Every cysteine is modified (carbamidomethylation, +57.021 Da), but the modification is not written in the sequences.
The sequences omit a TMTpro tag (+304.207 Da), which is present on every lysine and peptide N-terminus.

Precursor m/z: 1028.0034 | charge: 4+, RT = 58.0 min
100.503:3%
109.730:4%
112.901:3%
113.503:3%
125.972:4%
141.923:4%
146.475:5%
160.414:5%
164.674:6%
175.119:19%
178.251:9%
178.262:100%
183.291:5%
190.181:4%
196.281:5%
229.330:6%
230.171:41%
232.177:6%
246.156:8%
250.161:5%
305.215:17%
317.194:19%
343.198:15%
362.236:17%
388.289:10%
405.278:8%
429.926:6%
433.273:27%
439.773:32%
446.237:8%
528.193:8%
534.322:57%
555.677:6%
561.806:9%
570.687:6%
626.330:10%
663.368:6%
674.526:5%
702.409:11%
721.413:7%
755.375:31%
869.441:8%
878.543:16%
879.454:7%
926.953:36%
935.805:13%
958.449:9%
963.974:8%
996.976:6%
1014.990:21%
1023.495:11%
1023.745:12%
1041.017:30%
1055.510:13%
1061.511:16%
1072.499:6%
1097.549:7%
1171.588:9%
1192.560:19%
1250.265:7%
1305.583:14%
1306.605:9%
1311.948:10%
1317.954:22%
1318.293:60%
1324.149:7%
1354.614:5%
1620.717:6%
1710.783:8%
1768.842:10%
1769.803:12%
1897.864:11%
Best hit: GATPAEDDEDKDIDLFGSDEEEEDKEAAR (99%)
Mods: only the fixed ones; Molecular formula: C154[13C]21H273N37[15N]6O69; Theoretical neutral mass: 4107.9702 Da; Error: +3.5 ppm; Intensity explained: 51%; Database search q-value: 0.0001; Organism: Mus musculus; Observed mass: 4107.984 Da; Stretches of unproven order: P4-A5, E6-D8, E9-D10, F16-D19, E23-D24
Assignments: {"y(1)": 175.119, "y(2)": 246.156, "intact tag": 305.215, "y(3)": 317.194, "b(1)": 362.236, "a(2)": 405.278, "b(2)": 433.273, "y(5)^2": 439.773, "y(4)": 446.237, "int(PAEDD)": 528.193, "b(3)": 534.322, "y(7)^2": 561.806, "y(8)^2": 626.330, "int(DKD)": 663.368, "b(5)": 702.409, "y(10)^2": 755.375, "b(11)^2": 869.441, "y(5)": 878.543, "b(12)^2": 926.953, "y(14)^2": 958.449, "y(15)^2": 1014.990, "prec-H2O^4": 1023.495, "prec-NH3^4": 1023.745, "b(14)^2": 1041.017, "b(8)": 1061.511, "y(16)^2": 1072.499, "b(15)^2": 1097.549, "y(26)^3": 1192.560, "b(10)": 1305.583, "y(14)-H2O": 1897.864}

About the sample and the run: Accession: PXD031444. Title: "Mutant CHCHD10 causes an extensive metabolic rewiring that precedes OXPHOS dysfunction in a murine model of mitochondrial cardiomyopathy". The sample comes from Mus musculus. Sample conditions: material: heart. The sample was digested using trypsin. Data were collected with HCD fragmentation on Orbitrap Fusion Lumos.